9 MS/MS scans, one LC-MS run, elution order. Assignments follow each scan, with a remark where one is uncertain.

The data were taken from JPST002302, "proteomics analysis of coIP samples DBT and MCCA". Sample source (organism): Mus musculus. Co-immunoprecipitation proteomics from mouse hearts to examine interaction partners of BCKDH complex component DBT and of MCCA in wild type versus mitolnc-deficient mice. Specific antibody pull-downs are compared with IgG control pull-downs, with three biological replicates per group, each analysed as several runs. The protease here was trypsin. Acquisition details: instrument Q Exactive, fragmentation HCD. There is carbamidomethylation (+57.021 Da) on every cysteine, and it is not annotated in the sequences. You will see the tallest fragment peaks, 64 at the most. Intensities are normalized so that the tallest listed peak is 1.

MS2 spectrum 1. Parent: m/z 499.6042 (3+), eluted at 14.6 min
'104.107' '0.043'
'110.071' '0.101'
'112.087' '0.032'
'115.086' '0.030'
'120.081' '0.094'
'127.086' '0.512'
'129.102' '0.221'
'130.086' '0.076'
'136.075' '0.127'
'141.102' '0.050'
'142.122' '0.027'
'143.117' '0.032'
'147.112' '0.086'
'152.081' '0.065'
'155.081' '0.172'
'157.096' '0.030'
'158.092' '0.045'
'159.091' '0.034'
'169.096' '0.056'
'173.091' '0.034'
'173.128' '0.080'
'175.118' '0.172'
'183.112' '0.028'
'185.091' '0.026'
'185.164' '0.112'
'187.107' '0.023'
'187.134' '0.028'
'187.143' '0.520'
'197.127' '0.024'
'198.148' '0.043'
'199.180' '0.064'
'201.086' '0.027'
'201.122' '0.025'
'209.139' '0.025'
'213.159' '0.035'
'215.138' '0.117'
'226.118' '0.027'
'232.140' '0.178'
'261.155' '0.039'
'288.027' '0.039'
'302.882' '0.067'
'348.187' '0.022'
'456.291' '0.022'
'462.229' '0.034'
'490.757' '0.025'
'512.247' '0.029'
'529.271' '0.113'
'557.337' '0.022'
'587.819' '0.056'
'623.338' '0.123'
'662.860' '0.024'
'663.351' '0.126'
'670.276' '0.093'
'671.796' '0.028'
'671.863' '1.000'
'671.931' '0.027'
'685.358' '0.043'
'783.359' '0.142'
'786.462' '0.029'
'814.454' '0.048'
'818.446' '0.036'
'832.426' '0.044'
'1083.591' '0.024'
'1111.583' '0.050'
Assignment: GPPATAR[+14.0157]FGVPAEGR
Match probability: 85%
Close rivals: n/a
Formula: C66H105N21O19
Monoisotopic mass: 1495.7896 Da
Error: +0.8 ppm
Explained intensity: 56%
Labelled peaks: immonium R-NH3 = 112.087, immonium F = 120.081, a2 = 127.086, internal GV-CO = 129.102, internal PA-CO = 141.102, b2 = 155.081, internal GV = 157.096, y1-NH3 = 158.092, internal PA = 169.096, internal AT = 173.091, y1 = 175.118, internal VP = 197.127, internal AE = 201.086, y2 = 232.140, y5-NH3 = 512.247, y5 = 529.271, y11²⁺ = 587.819, y12²⁺ = 623.338, y13-H2O²⁺ = 662.860, y13-NH3²⁺ = 663.351, y13²⁺ = 671.863, y7 = 685.358, y8 = 832.426

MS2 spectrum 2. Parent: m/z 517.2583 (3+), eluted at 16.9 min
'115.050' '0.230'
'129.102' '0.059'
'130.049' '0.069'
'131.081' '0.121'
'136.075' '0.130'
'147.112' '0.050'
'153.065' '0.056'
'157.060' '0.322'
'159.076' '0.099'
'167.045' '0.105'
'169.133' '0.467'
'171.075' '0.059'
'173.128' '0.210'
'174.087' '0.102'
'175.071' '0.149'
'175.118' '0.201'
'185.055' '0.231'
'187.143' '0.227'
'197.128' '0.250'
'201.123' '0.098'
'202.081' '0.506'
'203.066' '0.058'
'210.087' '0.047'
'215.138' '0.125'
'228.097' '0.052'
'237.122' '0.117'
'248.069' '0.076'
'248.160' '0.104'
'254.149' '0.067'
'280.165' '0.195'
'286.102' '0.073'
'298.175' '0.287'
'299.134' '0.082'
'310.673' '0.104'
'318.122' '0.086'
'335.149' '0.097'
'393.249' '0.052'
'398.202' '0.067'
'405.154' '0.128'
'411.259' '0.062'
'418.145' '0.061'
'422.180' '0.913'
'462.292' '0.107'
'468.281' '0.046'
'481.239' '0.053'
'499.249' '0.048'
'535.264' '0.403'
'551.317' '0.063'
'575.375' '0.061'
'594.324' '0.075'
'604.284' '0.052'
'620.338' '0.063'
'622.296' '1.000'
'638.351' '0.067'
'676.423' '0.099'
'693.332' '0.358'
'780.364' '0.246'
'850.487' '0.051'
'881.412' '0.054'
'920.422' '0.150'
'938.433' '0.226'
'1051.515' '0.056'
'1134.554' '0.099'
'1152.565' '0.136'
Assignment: SNPVTLGTSASISCR
Match probability: 99%
Close rivals: n/a
Formula: C62H108N20O24S
Monoisotopic mass: 1548.7566 Da
Error: -2.3 ppm
Explained intensity: 76%
Labelled peaks: internal GT-CO = 131.081, internal GT = 159.076, internal PV-CO = 169.133, internal VT-CO = 173.128, a2 = 174.087, y1 = 175.118, b2-NH3 = 185.055, internal TL-CO = 187.143, internal PV = 197.128, internal VT = 201.123, b2 = 202.081, internal TL = 215.138, internal SC = 248.069, internal PVT-H2O = 280.165, internal PVT = 298.175, b3 = 299.134, y2-NH3 = 318.122, y2 = 335.149, b4 = 398.202, y3-NH3 = 405.154, internal PVTL = 411.259, y3 = 422.180, internal PVTLG = 468.281, b5-H2O = 481.239, b5 = 499.249, y4 = 535.264, b6-H2O = 594.324, y5-H2O = 604.284, y5 = 622.296, y6 = 693.332, y7 = 780.364, y8 = 881.412, y9-H2O = 920.422, y9 = 938.433, y10 = 1051.515, y11-H2O = 1134.554, y11 = 1152.565

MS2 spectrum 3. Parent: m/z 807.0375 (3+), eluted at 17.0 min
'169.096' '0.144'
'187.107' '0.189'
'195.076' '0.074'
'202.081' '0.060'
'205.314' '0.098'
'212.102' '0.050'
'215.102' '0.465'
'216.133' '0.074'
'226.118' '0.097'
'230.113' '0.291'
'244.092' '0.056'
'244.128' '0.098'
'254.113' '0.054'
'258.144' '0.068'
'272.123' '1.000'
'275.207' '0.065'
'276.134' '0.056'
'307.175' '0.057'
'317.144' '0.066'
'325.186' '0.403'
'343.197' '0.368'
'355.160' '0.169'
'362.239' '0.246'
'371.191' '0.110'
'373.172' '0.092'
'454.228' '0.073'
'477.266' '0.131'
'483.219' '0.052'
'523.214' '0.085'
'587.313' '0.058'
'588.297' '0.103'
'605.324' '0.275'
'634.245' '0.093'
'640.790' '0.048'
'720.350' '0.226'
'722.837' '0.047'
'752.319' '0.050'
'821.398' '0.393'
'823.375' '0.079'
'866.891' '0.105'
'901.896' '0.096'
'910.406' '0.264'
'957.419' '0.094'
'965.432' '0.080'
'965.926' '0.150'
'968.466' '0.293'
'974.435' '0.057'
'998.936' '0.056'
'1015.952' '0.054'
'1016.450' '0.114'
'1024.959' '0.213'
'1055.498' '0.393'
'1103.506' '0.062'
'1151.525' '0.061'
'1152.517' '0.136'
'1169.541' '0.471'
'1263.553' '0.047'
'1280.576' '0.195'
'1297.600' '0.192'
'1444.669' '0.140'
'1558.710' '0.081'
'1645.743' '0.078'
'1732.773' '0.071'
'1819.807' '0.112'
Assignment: unassigned

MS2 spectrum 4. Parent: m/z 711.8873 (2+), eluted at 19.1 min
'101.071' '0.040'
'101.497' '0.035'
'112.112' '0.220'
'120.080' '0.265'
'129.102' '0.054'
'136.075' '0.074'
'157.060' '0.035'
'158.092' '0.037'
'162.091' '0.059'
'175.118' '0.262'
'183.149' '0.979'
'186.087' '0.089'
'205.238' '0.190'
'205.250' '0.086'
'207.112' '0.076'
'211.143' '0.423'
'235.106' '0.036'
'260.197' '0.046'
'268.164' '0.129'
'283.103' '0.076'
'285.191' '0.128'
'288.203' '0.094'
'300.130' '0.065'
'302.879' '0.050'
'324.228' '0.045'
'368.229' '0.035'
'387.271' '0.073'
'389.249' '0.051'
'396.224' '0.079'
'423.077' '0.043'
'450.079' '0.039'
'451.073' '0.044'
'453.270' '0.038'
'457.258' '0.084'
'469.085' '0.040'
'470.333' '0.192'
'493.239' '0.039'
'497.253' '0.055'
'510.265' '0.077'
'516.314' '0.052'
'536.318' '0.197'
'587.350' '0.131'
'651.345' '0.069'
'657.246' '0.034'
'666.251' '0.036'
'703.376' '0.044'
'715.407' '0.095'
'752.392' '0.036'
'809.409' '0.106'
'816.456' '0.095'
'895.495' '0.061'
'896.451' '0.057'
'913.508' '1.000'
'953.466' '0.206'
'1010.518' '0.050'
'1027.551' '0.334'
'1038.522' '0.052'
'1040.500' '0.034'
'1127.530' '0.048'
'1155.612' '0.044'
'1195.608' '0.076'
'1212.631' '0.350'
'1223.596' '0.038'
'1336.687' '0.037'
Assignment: [+26.0157]-ALGQNPTQAEVLR
Match probability: 70%
Close rivals: n/a
Labelled peaks: immonium Q = 101.071, y1-NH3 = 158.092, y1 = 175.118, a2 = 183.149, internal GQ = 186.087, b2 = 211.143, b3 = 268.164, y2 = 288.203, internal GQN = 300.130, a4 = 368.229, y3 = 387.271, b4 = 396.224, y8²⁺ = 457.258, b5-NH3 = 493.239, b5 = 510.265, y4 = 516.314, y5 = 587.350, parent-NH3²⁺ = 703.376, y6 = 715.407, y7 = 816.456, y8-H2O = 895.495, y8 = 913.508, y9-NH3 = 1010.518, y9 = 1027.551, y10 = 1155.612, y11-NH3 = 1195.608, y11 = 1212.631

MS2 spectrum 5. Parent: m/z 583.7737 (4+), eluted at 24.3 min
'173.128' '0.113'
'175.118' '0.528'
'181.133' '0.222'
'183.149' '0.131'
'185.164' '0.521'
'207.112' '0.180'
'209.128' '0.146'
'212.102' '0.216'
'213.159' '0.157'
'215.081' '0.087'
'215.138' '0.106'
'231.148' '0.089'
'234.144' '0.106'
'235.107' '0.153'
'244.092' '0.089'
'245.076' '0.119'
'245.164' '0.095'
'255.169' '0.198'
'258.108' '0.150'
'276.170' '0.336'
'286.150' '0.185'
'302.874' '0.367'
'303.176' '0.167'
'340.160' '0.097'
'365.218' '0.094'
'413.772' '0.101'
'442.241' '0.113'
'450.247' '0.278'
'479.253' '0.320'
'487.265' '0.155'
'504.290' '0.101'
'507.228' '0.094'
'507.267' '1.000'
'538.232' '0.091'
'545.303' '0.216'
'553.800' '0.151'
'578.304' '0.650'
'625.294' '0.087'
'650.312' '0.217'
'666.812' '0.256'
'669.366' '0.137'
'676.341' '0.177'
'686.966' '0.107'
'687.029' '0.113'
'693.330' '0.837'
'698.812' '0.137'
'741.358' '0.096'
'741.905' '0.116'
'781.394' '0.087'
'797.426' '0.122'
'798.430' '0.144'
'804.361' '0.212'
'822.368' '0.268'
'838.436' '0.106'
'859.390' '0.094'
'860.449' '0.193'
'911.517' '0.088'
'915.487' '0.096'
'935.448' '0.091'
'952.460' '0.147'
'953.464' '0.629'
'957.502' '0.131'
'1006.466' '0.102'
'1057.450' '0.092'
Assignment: KFPNQEDFKDM[+15.9949]IEDAGFQR at M+1
Match probability: 99%
Close rivals: n/a
Formula: C102H151N27O34S
Monoisotopic mass: 2330.0637 Da
Explained intensity: 46%
Labelled peaks: y1 = 175.118, internal PN = 212.102, internal DAG = 244.092, internal ED = 245.076, internal QE = 258.108, b2 = 276.170, y2-NH3 = 286.150, y2 = 303.176, internal PNQ = 340.160, y3 = 450.247, b4 = 487.265, y4 = 507.267, internal FKDM[+15.9949] = 538.232, y5 = 578.304, b10²⁺ = 625.294, y6 = 693.330, b11²⁺ = 698.812, y7-H2O = 804.361, y7 = 822.368, b7 = 859.390, y8 = 935.448, b8 = 1006.466

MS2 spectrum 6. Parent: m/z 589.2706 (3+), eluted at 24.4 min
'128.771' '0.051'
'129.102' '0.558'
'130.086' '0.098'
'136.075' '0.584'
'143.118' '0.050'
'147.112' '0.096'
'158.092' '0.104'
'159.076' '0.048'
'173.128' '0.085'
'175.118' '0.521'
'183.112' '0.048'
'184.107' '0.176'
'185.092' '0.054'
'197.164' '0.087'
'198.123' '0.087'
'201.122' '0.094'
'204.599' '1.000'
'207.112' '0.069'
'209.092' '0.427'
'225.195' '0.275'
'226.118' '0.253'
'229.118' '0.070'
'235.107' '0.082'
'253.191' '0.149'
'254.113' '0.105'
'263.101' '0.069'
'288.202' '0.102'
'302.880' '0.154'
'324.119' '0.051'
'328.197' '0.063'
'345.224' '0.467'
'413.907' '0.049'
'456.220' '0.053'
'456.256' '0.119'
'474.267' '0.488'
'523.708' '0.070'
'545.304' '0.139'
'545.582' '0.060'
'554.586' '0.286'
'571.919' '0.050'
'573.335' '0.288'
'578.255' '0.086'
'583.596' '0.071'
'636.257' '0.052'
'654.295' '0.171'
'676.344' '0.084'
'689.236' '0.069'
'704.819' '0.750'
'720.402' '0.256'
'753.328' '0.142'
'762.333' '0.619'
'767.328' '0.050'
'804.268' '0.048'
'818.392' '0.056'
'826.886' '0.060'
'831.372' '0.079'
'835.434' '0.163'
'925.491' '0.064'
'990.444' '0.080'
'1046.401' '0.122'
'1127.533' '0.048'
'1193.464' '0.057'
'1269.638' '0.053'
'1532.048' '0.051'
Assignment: NKDTGTYEDFVEGLR and a sodium ion in place of a proton (+21.982 Da), position not fixed by the fragments
Match probability: 90%
Close rivals: n/a
Labelled peaks: immonium Y = 136.075, y1-NH3 = 158.092, internal TG = 159.076, y1 = 175.118, internal VE-CO = 201.122, b2-NH3 = 226.118, internal VE = 229.118, internal DF-CO = 235.107, internal DF = 263.101, y2 = 288.202, y3-NH3 = 328.197, y3 = 345.224, y4-H2O = 456.256, y4 = 474.267, b9²⁺ = 523.708, y5 = 573.335, parent-NH3³⁺ = 583.596, y11²⁺ = 654.295, y12²⁺ = 704.819, y6 = 720.402, y13-H2O²⁺ = 753.328, y13²⁺ = 762.333, y7 = 835.434, b9 = 1046.401, b10 = 1193.464

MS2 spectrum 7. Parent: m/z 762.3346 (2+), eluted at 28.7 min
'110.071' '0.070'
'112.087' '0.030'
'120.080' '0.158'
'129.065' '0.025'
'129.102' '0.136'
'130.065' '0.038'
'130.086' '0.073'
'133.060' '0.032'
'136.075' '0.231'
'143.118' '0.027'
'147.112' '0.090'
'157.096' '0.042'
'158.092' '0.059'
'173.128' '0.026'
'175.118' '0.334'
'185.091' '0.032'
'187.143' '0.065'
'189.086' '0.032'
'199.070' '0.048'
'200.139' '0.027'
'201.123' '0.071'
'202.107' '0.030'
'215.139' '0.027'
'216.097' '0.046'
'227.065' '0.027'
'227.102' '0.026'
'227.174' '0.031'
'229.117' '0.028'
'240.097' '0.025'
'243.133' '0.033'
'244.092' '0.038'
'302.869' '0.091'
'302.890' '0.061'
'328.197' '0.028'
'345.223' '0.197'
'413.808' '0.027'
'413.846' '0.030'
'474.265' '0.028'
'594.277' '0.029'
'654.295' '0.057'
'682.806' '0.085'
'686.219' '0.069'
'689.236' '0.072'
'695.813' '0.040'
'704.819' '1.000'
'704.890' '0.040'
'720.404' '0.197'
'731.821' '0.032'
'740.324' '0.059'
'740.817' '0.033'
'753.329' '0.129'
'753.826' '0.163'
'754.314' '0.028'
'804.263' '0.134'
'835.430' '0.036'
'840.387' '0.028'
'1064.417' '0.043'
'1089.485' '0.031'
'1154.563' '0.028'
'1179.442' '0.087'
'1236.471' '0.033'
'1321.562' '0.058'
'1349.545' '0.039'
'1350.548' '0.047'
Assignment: DTGTYEDFVEGLR and a sodium ion in place of a proton (+21.982 Da), position not fixed by the fragments
Match probability: 90%
Close rivals: n/a
Labelled peaks: immonium R-NH3 = 112.087, immonium F = 120.080, immonium Y = 136.075, y1-NH3 = 158.092, y1 = 175.118, a2 = 189.086, b2-H2O = 199.070, internal VE-CO = 201.123, internal VE = 229.117, y3-NH3 = 328.197, y3 = 345.223, y4 = 474.265, y11²⁺ = 654.295, b6 = 689.236, y12-H2O²⁺ = 695.813, y12²⁺ = 704.819, y6 = 720.404, parent-H2O²⁺ = 753.329, parent-NH3²⁺ = 753.826, b7 = 804.263, y7 = 835.430, b10 = 1179.442, b11 = 1236.471, b12 = 1349.545, b12+i = 1350.548

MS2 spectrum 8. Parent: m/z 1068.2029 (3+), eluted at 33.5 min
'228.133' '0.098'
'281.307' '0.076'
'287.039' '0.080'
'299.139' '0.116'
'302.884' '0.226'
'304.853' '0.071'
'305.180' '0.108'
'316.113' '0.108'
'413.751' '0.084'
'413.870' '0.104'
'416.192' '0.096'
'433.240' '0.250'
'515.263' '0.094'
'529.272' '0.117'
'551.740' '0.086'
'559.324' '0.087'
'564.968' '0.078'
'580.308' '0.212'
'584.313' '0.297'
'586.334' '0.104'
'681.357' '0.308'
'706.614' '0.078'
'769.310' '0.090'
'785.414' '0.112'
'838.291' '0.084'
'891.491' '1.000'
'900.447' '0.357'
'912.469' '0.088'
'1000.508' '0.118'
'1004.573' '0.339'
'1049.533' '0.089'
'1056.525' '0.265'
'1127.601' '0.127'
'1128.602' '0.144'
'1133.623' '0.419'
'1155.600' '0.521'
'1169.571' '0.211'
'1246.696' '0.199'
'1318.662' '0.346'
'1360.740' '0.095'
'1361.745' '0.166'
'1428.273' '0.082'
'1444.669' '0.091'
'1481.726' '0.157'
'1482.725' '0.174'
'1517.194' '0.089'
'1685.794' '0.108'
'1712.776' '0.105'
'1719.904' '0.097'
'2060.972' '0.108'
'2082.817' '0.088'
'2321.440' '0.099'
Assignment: ISRVEAEDLGVYYCFQGSHVPLTFGAGTK at M+1
Match probability: 90%
Close rivals: n/a
Formula: C144H217N37O44S
Monoisotopic mass: 3200.5601 Da
Explained intensity: 28%
Labelled peaks: y3 = 305.180, internal AED = 316.113, y5 = 433.240, y6 = 580.308, y7 = 681.357, b7 = 785.414, y9 = 891.491, b8 = 900.447

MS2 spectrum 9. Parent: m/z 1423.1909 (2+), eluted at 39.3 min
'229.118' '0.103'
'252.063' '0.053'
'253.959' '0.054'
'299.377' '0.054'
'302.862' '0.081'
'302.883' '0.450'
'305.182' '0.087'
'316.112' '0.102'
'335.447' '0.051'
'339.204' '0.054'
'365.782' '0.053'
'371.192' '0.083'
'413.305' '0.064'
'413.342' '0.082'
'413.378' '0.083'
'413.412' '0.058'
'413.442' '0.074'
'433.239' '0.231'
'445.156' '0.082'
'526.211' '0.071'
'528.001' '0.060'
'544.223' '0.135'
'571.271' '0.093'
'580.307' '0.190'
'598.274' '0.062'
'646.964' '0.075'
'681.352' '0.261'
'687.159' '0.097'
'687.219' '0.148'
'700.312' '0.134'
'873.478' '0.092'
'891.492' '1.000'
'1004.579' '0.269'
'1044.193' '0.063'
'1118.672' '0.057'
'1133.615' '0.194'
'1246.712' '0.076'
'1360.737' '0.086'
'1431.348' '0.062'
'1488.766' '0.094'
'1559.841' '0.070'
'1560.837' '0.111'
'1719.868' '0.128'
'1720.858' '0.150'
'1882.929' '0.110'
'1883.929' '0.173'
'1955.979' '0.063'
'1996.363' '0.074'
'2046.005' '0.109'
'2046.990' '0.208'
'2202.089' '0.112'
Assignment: VEAEDLGVYYCFQGSHVPLTFGAGTK
Match probability: 90%
Close rivals: n/a
Formula: C129H189N31O40S
Monoisotopic mass: 2844.3429 Da
Error: +8.6 ppm
Explained intensity: 36%
Labelled peaks: b2 = 229.118, y3 = 305.182, internal AED = 316.112, y5 = 433.239, internal EAED = 445.156, b5-H2O = 526.211, b5 = 544.223, y6 = 580.307, y7 = 681.352, y9-H2O = 873.478, y9 = 891.492